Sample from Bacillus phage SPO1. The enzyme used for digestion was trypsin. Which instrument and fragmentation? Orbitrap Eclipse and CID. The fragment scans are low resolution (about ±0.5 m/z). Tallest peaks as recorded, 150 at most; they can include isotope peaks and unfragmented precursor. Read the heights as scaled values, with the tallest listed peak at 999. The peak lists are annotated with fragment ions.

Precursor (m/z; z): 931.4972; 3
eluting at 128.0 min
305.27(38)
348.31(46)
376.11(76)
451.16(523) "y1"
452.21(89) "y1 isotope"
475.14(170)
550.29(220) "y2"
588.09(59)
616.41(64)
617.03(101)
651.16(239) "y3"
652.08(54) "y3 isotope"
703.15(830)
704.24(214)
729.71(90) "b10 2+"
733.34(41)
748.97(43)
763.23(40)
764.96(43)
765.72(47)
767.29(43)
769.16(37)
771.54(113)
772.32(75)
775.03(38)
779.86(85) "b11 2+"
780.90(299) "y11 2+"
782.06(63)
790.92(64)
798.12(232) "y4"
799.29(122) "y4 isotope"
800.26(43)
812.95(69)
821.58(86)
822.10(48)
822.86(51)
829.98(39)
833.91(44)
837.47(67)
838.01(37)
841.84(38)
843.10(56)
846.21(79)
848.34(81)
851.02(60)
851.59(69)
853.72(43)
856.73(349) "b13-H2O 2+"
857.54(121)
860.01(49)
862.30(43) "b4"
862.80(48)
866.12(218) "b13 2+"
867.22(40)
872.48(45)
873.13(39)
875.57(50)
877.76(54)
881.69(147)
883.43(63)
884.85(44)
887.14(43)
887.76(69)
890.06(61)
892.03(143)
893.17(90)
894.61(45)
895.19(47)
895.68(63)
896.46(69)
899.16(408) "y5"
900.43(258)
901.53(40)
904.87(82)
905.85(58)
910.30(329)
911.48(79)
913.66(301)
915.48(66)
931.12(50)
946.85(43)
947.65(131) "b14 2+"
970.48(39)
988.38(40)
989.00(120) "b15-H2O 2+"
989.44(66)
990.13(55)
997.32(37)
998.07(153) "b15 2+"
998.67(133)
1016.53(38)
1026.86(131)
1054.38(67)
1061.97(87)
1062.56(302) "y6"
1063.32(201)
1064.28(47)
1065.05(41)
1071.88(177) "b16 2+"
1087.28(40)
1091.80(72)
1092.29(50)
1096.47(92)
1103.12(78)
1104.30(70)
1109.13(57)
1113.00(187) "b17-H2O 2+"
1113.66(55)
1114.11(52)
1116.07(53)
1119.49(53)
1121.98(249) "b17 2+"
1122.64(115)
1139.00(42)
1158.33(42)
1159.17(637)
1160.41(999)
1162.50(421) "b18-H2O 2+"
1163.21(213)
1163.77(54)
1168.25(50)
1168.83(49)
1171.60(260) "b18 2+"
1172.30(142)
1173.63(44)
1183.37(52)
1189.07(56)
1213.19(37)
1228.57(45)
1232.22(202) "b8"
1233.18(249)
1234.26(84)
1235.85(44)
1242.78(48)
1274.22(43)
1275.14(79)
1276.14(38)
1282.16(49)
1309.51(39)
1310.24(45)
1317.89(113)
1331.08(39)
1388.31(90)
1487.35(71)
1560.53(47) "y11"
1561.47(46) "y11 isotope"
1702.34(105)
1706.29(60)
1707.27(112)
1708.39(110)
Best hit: [TMTpro]-HQYEAGLEPQTTAYTFTVK[TMTpro] [very strong]
Modified residues: a TMTpro tag on the N-terminus and a TMTpro tag on K19; Chemical formula: C115[13C]14H196N26[15N]4O38; Calculated mass: 2791.4678 Da; Precursor error: +0.7 ppm; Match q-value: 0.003; Neutral mass: 2791.470 Da; Residues whose order the peaks leave open: H1-E4, A5-E8, P9-Q10, T12-A13